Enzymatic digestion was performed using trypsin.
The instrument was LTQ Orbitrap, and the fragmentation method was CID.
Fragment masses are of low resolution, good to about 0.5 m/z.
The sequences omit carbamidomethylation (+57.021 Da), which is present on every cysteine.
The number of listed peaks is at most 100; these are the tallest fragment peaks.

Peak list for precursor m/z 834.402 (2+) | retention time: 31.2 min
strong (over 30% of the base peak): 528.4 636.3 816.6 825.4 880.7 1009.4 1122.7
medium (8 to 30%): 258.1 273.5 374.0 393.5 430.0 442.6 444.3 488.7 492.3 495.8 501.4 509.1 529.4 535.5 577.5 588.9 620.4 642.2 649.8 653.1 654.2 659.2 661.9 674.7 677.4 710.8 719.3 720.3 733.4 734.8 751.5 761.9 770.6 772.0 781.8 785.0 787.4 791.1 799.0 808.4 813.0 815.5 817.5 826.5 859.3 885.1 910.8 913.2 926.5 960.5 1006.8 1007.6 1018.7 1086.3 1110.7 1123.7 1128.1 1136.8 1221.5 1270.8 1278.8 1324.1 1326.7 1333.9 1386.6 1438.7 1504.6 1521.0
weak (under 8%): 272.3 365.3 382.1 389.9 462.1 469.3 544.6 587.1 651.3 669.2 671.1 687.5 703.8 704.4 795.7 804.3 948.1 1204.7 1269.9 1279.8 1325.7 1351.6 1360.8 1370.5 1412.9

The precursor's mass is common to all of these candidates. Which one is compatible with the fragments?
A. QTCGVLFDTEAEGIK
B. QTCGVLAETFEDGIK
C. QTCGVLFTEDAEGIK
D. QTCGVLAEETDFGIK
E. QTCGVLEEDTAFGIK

E
The counts of b and y ions that match are 11 for A, 13 for B, 10 for C, 13 for D and 15 for E.

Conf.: 99%
Assigned peaks: 535.5 y5 | 636.3 y6 | 751.5 y7 | 880.7 y8 | 1009.4 y9 | 1122.7 y10 | 1221.5 y11 | 1278.8 y12 | 1438.7 y13 | 770.6 y14²⁺ | 659.2 b6 | 1351.6 b12 | 733.4 y7-H2O | 528.4 b5-H2O | 642.2 b6-NH3 | 825.4 prec-H2O²⁺ | 1123.7 y10+i | 1279.8 y12+i